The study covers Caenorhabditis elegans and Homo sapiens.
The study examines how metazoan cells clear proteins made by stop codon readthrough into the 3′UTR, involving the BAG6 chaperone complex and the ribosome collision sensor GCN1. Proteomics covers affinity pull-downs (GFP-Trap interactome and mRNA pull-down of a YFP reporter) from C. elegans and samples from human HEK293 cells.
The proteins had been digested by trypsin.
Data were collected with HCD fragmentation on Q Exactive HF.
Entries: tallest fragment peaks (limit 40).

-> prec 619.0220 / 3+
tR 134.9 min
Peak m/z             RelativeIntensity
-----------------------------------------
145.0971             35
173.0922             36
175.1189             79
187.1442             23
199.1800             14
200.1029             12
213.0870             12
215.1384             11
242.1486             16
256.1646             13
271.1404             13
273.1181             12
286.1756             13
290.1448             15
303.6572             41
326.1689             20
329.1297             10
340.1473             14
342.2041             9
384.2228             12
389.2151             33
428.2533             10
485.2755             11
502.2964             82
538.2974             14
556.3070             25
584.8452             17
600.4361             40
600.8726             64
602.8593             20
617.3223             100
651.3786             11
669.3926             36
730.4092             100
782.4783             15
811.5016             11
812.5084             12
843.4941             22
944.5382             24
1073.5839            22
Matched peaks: a2 at 145.0971, b2 at 173.0922, y1 at 175.1189, internal TL-28 at 187.1442, internal QA at 200.1029, internal TL at 215.1384, internal LQ at 242.1486, internal AAL at 256.1646, internal QAA at 271.1404, y2-17 at 273.1181, b3 at 286.1756, y2 at 290.1448, internal LLD at 342.2041, internal ALQA at 384.2228, y3 at 389.2151, b5 at 485.2755, y4 at 502.2964, b6-18 at 538.2974, b6 at 556.3070, y5 at 617.3223, b7-18 at 651.3786, b7 at 669.3926, y6 at 730.4092, b8 at 782.4783, y7 at 843.4941, y8 at 944.5382, y9 at 1073.5839
Proposed sequence: TALQAALLETLLDLVDR (confident)
Formula: C82H143N21O27 | Calculated monoisotopic mass: 1854.0462 Da | Explained intensity: 74% | Cleavages seen: 14 of 16 | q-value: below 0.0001 | From protein: Centrosomal protein of 72 kDa (CEP72, Q9P209) | Location: 416-432 | Order not fixed by the main ion series: T1-A2, Q4-A5